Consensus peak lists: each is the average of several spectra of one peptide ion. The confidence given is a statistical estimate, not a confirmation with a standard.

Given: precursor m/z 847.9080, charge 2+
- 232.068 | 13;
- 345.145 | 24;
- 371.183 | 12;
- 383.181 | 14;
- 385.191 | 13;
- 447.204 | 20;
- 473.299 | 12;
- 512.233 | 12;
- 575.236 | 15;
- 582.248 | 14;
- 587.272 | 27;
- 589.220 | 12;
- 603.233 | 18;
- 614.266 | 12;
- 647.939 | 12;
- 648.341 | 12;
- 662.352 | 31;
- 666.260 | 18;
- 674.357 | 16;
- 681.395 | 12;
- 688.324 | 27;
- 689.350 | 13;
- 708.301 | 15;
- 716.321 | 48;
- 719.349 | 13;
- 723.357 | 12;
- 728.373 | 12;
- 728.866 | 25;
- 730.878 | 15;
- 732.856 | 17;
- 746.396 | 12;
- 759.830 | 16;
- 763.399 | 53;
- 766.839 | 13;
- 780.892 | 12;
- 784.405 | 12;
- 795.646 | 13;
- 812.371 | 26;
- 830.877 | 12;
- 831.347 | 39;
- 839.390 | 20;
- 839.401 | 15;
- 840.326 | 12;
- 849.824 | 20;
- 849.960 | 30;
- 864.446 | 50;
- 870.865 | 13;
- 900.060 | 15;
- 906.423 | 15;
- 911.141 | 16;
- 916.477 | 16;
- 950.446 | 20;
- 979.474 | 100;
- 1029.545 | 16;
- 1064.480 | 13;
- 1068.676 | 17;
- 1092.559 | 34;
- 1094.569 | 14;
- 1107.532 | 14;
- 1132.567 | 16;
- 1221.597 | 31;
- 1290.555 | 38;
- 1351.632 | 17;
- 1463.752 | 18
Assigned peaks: {"y5": 662.352, "y6": 763.399, "y7": 864.446, "y8": 979.474, "y9": 1092.559, "y10": 1221.597, "y12": 1463.752, "y13++": 812.371, "b2": 232.068, "b3": 345.145, "b5": 603.233, "b6": 716.321, "b7": 831.347, "y12-H2O++": 723.357, "a5": 575.236, "a6": 688.324, "prec-NH3++": 839.390}
Leading candidate: AC(cam)LEELDTTNM(ox)LLR
ID confidence: confident
Modified residues: carbamidomethylation on C2 and oxidation on M11
Molecular formula: C69H119N19O26S2
Theoretical neutral mass: 1693.8015 Da

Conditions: The sample material stems from Zea mays. Dissociation method: CID.